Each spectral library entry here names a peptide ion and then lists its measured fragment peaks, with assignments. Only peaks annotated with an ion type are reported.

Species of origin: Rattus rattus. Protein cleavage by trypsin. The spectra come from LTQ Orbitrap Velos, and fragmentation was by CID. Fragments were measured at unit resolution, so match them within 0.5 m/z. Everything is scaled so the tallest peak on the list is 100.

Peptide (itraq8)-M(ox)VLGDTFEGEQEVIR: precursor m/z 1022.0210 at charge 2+
387.4	8	y3+
452.3	24	b1+
551.4	17	b2+
644.5	17	y5+
645.5	6	y5+ iso1
664.5	13	b3+
830.6	50	y7+
831.6	19	y7+ iso1
836.6	32	b5+
837.6	12	b5+ iso1
1106.7	19	y9+
1107.7	10	y9+ iso1
1207.6	100	y10+
1208.6	54	y10+ iso1
1213.6	12	b8+
1214.6	8	b8+ iso1
1304.7	5	y11-H2O+
1322.6	14	y11+
1323.6	10	y11+ iso1
1379.7	76	y12+
1380.7	46	y12+ iso1
1399.7	9	b10+
1400.8	6	b10+ iso1
1492.8	48	y13+
1493.7	36	y13+ iso1
1591.8	41	y14+
1592.8	35	y14+ iso1
1656.8	7	b12+
1657.8	7	b12+ iso1
1738.8	24	b13-NH3+
1739.8	22	b13-NH3+ iso1
Estimated confidence: 99%